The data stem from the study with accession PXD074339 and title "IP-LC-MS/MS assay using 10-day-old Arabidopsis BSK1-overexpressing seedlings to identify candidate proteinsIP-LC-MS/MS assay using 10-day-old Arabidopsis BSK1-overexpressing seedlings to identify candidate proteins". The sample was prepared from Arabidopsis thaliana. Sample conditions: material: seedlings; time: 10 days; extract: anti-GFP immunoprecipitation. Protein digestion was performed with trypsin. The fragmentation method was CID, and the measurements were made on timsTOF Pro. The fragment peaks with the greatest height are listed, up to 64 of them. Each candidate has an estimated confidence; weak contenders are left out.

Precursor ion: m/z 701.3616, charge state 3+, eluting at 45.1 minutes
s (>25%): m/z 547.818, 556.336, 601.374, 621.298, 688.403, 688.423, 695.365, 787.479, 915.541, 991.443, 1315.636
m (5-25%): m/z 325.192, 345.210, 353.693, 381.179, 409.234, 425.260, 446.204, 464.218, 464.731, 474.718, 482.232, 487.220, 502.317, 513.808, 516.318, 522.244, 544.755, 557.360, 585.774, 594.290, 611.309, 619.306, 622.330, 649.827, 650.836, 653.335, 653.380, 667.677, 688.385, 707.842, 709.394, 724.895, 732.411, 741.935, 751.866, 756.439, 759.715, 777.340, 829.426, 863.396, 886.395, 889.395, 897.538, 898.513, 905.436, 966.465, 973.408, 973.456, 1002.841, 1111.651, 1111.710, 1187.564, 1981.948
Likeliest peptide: DVKDYPDGTPVQVSVDVIR [highly likely]
PTMs: none
Share of listed intensity explained: 58%
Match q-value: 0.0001
Ions assigned: 325.19 is b3-H2O | 487.22 is b9-H2O²⁺ | 544.76 is b10²⁺ | 547.82 is y10-NH3²⁺ | 556.34 is y10²⁺ | 585.77 is b11-NH3²⁺ | 594.29 is b11²⁺ | 601.37 is y5 | 621.30 is b5 | 688.40 is y6 | 695.37 is prec-H2O³⁺ | 707.84 is b13²⁺ | 732.41 is y14-H2O²⁺ | 787.48 is y7 | 897.54 is y8-H2O | 898.51 is y8-NH3 | 915.54 is y8 | 973.46 is b9-H2O | 991.44 is b9 | 1111.65 is y10 | 1187.56 is b11 | 1315.64 is b12